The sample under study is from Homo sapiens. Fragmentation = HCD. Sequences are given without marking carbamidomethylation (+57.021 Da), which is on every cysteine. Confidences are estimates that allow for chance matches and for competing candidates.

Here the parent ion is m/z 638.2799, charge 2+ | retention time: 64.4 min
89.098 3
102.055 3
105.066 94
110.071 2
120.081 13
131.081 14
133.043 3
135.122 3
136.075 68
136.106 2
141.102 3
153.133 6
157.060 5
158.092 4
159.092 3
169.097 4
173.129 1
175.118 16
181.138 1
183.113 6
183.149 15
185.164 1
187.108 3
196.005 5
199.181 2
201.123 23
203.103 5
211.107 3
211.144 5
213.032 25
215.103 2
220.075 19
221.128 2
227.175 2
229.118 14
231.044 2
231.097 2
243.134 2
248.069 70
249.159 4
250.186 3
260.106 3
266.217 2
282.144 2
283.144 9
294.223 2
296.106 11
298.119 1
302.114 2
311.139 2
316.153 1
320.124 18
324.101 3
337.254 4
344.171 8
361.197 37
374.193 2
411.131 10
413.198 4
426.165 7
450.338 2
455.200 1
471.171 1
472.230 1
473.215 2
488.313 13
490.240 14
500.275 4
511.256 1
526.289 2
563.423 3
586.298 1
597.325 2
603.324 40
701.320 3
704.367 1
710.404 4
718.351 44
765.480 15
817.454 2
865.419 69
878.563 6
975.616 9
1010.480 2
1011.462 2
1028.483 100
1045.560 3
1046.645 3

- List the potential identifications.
  SCYFDIEWR (99%)

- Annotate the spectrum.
  175.118 y1; 361.197 y2; 490.240 y3; 603.324 y4; 718.351 y5; 865.419 y6; 1028.483 y7; 248.069 b2; 411.131 b3; 158.092 y1-NH3; 344.171 y2-NH3; 472.230 y3-H2O; 473.215 y3-NH3; 586.298 y4-NH3; 701.320 y5-NH3; 1010.480 y7-H2O; 1011.462 y7-NH3; 220.075 a2; 201.123 internal-DI-CO; 229.118 internal-DI; 243.134 internal-IE; 283.144 internal-YF-CO; 296.106 internal-CY-CO; 311.139 internal-YF; 324.101 internal-CY; 426.165 internal-YFD; 471.171 internal-CYF; 102.055 imm. E; 120.081 imm. F; 133.043 imm. C(cam); 136.075 imm. Y; 159.092 imm. W

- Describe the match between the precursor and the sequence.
  Calculated m/z 638.2768 implies an error of +4.9 ppm.